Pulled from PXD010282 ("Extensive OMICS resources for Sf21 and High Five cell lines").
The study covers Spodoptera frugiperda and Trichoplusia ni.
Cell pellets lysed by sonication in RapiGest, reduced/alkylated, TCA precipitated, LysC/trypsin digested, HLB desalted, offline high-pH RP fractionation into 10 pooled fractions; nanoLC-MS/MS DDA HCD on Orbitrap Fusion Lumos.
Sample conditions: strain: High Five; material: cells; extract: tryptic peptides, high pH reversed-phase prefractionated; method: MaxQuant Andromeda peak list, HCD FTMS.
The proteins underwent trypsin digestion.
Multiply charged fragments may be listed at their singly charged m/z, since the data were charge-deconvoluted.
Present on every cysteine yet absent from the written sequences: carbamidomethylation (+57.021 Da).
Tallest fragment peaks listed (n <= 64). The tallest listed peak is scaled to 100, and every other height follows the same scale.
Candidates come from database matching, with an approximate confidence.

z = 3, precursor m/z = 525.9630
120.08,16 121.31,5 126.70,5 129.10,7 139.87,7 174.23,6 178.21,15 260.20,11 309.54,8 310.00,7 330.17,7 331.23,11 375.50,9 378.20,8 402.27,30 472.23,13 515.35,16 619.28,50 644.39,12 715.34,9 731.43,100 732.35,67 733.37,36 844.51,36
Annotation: 120.08: F immonium, 129.10: y1-H2O, 260.20: y2, 331.23: y3, 402.27: y4, 515.35: y5, 619.28: b5, 644.39: y6, 715.34: b6-NH3, 731.43: y7, 844.51: y8
Sequence: KNNDFLISEIAALK
Match probability: 0.99
Alternative assignments: nothing close
Mods: none | Molecular formula: C71H118N18O22 | Precursor error: +0.2 ppm | Explained intensity: 61% | Bond coverage: 8 of 13 | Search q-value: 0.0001 | Measured neutral mass: 1574.867 Da | Residues whose order the peaks leave open: K1-F5, L13-K14